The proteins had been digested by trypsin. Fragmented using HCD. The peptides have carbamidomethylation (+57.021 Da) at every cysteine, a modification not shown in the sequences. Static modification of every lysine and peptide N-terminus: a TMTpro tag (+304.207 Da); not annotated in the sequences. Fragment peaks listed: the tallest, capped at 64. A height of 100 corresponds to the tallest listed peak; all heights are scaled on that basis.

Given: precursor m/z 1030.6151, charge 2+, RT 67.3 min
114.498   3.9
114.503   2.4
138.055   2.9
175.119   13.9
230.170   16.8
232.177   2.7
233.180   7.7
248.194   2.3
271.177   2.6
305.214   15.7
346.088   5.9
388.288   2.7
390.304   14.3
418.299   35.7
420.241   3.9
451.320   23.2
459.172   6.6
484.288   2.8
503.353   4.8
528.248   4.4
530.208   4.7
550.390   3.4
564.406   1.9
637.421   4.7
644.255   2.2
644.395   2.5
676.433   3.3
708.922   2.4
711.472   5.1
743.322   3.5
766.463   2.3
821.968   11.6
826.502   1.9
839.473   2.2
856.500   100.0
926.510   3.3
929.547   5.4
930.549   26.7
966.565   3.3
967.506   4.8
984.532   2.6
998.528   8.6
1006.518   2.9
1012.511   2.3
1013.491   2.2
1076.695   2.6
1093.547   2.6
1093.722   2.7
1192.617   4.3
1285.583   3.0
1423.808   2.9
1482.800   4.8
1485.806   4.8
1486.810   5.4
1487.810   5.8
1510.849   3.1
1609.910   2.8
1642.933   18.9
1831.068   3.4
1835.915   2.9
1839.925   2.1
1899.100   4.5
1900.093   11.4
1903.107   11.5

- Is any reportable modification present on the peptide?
  The answer is yes: dioxidation on W5.

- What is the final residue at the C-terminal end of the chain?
  It is lysine (K).

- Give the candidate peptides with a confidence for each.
  LPEKW(+31.99)ESVK, probability 90%

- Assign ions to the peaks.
  305.214 = intact tag; 390.304 = a1; 418.299 = b1; 451.320 = y1; 550.390 = y2; 637.421 = y3; 644.395 = b3; 708.922 = y6(2+); 766.463 = y4; 821.968 = y8(2+); 967.506 = y5-NH3; 984.532 = y5; 1006.518 = int(PEKW(+31.99)E); 1076.695 = b4; 1093.547 = int(PEKW(+31.99)ES); 1423.808 = b6; 1510.849 = b7; 1609.910 = b8; 1642.933 = y8